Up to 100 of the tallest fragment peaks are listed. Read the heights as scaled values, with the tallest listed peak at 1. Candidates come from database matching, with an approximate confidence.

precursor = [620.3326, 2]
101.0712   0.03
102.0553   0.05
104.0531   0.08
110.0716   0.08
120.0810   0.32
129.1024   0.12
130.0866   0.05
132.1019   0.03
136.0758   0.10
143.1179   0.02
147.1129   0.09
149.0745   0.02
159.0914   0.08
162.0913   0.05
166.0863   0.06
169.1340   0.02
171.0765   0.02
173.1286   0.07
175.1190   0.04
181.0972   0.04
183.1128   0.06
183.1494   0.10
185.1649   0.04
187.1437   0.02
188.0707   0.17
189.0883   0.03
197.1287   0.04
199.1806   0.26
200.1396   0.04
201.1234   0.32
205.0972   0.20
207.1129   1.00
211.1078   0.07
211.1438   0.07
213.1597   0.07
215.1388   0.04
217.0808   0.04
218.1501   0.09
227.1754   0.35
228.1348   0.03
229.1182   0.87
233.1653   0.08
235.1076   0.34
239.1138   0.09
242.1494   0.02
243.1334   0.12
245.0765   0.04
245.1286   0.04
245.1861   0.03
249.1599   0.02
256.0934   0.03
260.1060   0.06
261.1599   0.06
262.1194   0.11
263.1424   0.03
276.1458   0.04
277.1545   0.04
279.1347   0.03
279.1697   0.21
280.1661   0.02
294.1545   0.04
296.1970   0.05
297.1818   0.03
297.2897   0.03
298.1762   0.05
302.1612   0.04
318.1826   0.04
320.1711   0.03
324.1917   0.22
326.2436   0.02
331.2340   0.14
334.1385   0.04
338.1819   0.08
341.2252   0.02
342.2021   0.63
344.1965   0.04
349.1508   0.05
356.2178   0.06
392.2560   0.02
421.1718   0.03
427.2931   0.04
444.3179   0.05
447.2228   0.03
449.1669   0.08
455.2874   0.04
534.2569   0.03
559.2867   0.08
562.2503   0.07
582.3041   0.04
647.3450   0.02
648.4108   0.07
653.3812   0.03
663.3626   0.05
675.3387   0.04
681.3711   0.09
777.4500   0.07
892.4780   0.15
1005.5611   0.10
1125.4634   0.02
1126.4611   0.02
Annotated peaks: {"147.1129": "y1 +K", "218.1501": "y2 +A", "331.2340": "y3 +L", "444.3179": "y4 +I", "296.1970": "y5^2 +F", "648.4108": "y6 +G", "777.4500": "y7 +E", "892.4780": "y8 +D", "1005.5611": "y9 +L", "235.1076": "b2 +SF", "129.1024": "y1-H2O", "130.0866": "y1-NH3", "200.1396": "y2-H2O", "201.1234": "y2-NH3", "427.2931": "y4-NH3", "207.1129": "a2", "318.1826": "internal-GFI", "334.1385": "internal-EGF", "447.2228": "internal-EGFI", "449.1669": "internal-DEGF", "102.0553": "imm E", "120.0810": "imm F"}
Possible sequences:
- SFLDEGFILAK (prob. 0.99)
Theoretical neutral mass: 1238.6547 Da
Precursor mass error: -3.3 ppm
Matched intensity: 34%
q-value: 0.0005
Protein: T-complex protein 1 subunit beta (CCT2, P39076)
Position in protein: 206-216
Precursor neutral mass: 1238.651 Da
Order not shown by the fragments: S1-F2

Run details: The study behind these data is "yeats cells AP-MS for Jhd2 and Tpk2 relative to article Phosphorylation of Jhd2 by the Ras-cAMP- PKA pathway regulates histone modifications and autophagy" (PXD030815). Species: Saccharomyces cerevisiae. Proteins were subjected to digestion with trypsin. Note that the data were acquired on Q Exactive HF with HCD fragmentation.